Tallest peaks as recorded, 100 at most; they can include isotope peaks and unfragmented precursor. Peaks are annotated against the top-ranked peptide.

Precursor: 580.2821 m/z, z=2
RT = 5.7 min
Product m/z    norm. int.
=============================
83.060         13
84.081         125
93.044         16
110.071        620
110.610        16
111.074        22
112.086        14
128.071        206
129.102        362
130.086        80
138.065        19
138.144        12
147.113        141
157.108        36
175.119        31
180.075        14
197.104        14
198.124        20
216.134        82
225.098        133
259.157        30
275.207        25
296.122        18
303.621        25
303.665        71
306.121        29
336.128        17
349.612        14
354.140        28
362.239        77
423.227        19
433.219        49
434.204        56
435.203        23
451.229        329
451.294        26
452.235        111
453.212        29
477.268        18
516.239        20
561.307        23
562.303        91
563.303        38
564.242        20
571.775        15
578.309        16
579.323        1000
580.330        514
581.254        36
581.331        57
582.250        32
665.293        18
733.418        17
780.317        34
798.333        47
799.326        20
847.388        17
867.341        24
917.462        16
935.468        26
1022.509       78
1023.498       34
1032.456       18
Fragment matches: 147.113 y1 +K, 275.207 y2 +K, 362.239 y3 +S, 477.268 y4 +D, 578.309 y5 +T, 935.468 y8 +EVE, 1022.509 y9 +S, 225.098 b2 +HS, 354.140 b3 +E, 453.212 b4 +V, 582.250 b5 +E, 798.333 b7 +TD, 129.102 y1-H2O, 130.086 y1-NH3, 917.462 y8-H2O, 336.128 b3-H2O, 564.242 b5-H2O, 665.293 b6-H2O, 780.317 b7-H2O, 867.341 b8-H2O, 197.104 a2, 571.775 parent-NH3++, 198.124 int(SK-H2O), 216.134 int(SK), 84.081 K-NH3 immonium, 110.071 H immonium, 111.074 H immonium iso1
Likeliest peptide: HSEVETDSKK
Reliability: secure, 99%
Mods: none
Theoretical neutral mass: 1158.5517 Da
Explained intensity: 41%
Cleavages seen: 9 of 9
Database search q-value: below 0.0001
Neutral mass: 1158.550 Da
Order taken from the database: none

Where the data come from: Organisms in this study: Caenorhabditis elegans and Homo sapiens. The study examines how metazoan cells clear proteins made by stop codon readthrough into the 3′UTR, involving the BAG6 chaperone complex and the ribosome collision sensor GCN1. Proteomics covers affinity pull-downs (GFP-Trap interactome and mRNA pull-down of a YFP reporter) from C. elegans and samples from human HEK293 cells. Enzyme used for proteolysis: trypsin. Fragment spectra were generated by HCD and measured on Q Exactive HF.